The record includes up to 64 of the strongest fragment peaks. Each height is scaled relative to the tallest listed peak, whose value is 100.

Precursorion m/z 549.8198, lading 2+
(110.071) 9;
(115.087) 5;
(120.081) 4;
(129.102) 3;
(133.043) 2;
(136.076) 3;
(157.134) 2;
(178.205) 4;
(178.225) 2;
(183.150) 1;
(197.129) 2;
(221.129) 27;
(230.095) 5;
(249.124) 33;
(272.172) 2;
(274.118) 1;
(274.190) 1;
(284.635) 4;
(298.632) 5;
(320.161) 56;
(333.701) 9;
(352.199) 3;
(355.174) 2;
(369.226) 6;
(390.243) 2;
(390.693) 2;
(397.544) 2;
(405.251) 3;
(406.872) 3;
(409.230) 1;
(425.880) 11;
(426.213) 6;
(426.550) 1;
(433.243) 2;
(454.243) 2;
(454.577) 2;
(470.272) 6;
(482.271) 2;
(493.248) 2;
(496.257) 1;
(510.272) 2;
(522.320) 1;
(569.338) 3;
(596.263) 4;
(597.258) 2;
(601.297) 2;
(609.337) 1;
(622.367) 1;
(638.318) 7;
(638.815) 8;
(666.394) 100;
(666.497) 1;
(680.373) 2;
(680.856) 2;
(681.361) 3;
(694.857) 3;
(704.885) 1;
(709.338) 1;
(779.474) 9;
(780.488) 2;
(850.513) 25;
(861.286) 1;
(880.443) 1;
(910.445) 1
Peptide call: TFALPVTPPR - 99%
Modifications: none
Monoisotopic mass: 1097.6233 Da
Mass error: +1.6 ppm
Cleavages seen: 7 of 9
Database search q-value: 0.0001
Precursor neutral mass: 1097.625 Da
Marked peaks:
mz,ion
120.081,imm(F)
197.129,int. PV
221.129,a2
249.124,b2
272.172,y2
320.161,b3
333.701,y6²⁺
352.199,y3-NH3
369.226,y3
390.243,y7²⁺
405.251,a4
433.243,b4
470.272,y4
569.338,y5
666.394,y6
779.474,y7
850.513,y8

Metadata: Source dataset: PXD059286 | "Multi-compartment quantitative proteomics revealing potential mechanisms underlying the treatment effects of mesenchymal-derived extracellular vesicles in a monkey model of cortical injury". Species sampled: Macaca mulatta. Recorded for this sample: material: depleted plasma; health: cortical injury of primary motor cortex; time: 14 days after injury (before second infusion). Digested with trypsin. Instrument: Orbitrap Fusion Lumos; fragmentation: HCD.